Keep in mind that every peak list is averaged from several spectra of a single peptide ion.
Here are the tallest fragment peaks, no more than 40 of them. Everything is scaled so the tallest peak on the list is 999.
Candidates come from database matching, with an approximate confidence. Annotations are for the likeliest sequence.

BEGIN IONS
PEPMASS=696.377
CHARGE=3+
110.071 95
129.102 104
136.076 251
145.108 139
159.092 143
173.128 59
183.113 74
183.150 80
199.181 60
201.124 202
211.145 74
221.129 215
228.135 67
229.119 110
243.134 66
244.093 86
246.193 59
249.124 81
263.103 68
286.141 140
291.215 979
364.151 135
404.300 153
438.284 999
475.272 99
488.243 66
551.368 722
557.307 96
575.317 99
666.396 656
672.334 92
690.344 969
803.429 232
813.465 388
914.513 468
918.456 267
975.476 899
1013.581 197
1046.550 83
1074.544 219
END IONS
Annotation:
y1	291.215
y2	438.284
y3	551.368
y4	666.396
y5	813.465
y6	914.513
y7	1013.581
b4	575.317
b5	690.344
b6	803.429
b7	918.456
b8	975.476
b9	1074.544
b4-18	557.307
b5-18	672.334
a9	1046.550
internal-VT-28	173.128
internal-VT-18	183.113
internal-VT	201.124
internal-TF-28	221.129
internal-LD	229.119
internal-TF	249.124
internal-FD	263.103
internal-LDG	286.141
internal-TFD	364.151
intact tag	145.108
Peptide call: [iTRAQ4plex]-TLDTDLDGVVTFDLFK[iTRAQ4plex]
Confidence in the match: 99%
Modified residues: an iTRAQ 4-plex tag on the N-terminus and an iTRAQ 4-plex tag on K16
Monoisotopic mass: 2086.1078 Da
Residues the ladder does not order: T1-T4

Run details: Sample origin: Plasmodium falciparum. The fragments were produced by HCD.